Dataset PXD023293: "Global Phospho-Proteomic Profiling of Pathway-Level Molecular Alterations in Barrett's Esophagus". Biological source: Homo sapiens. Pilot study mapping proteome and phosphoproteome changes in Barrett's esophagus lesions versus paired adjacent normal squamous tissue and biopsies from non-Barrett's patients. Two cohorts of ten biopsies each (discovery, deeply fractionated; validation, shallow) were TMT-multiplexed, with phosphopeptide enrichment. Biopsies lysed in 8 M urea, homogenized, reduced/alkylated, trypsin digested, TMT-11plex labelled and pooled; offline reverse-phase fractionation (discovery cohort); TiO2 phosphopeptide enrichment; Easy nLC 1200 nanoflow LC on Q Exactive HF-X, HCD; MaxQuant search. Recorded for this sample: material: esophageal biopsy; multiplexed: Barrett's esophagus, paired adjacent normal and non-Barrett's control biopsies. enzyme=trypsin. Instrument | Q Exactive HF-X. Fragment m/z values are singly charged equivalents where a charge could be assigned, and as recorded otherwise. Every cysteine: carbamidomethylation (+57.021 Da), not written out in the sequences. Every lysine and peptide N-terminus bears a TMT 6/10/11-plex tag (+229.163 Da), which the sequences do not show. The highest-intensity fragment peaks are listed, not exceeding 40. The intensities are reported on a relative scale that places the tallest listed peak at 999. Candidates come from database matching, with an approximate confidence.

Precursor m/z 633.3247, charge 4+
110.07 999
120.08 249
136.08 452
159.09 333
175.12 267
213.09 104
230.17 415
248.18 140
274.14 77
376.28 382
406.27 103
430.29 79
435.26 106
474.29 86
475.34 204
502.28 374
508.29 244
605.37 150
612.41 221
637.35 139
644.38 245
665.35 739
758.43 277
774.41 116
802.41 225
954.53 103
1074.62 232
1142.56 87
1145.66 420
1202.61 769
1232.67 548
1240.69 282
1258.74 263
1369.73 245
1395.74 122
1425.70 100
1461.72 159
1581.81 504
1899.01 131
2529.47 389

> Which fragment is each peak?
{"110.07": "H immonium", "665.35": "b4", "1581.81": "y11", "136.08": "Y immonium", "230.17": "whole tag", "502.28": "b3", "1240.69": "y8", "175.12": "y1", "120.08": "F immonium", "1369.73": "y9", "508.29": "y4", "802.41": "b5", "637.35": "a4", "774.41": "a5", "213.09": "PD internal", "474.29": "a3"}

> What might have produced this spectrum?
#1 SNAYHFPDEPYKDGYIR | 99%

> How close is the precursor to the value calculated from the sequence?
Referenced to the computed m/z of 633.3246, the error is +0.1 ppm.

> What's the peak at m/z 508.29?
mz=508.29; ion=y4; description=the last 4 residues (GYIR), charge 1+

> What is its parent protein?
Ufm1-specific protease 2 (UFSP2, Q9NUQ7), residues 246 to 262.

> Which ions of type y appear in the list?
y1, y4, y8, y9 and y11.